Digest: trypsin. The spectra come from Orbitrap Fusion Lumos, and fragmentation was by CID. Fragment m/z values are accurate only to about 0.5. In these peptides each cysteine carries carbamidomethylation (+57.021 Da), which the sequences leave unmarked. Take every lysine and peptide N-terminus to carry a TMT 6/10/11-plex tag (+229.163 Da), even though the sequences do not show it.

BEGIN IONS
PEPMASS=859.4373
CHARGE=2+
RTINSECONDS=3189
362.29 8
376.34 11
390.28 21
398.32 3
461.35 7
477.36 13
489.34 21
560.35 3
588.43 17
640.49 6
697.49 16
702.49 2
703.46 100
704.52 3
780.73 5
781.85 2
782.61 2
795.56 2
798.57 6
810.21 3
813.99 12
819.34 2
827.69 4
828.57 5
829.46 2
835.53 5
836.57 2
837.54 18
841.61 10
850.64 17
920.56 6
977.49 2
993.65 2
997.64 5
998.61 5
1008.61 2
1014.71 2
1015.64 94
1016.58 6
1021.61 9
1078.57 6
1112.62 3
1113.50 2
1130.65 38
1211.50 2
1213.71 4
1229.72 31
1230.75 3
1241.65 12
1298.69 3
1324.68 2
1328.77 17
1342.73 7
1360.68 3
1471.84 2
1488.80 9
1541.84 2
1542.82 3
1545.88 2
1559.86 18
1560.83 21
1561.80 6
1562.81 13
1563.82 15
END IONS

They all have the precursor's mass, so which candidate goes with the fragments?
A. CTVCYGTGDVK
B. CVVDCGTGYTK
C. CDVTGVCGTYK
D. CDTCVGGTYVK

Answer: B

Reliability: very high
Peak labels: [(362.29, "a1"), (376.34, "y1"), (390.28, "b1"), (461.35, "a2"), (477.36, "y2"), (489.34, "b2"), (560.35, "a3"), (588.43, "b3"), (640.49, "y3"), (697.49, "y4"), (703.46, "b4"), (704.52, "b4+i"), (798.57, "y5"), (835.53, "a5"), (837.54, "y6-H2O"), (850.64, "prec-H2O(2+)"), (920.56, "b6"), (993.65, "a7"), (997.64, "y7-H2O"), (1015.64, "y7"), (1016.58, "y7+i"), (1021.61, "b7"), (1078.57, "b8"), (1112.62, "y8-H2O"), (1130.65, "y8"), (1213.71, "a9"), (1229.72, "y9"), (1230.75, "y9+i"), (1241.65, "b9"), (1324.68, "b10-H2O"), (1328.77, "y10"), (1342.73, "b10")]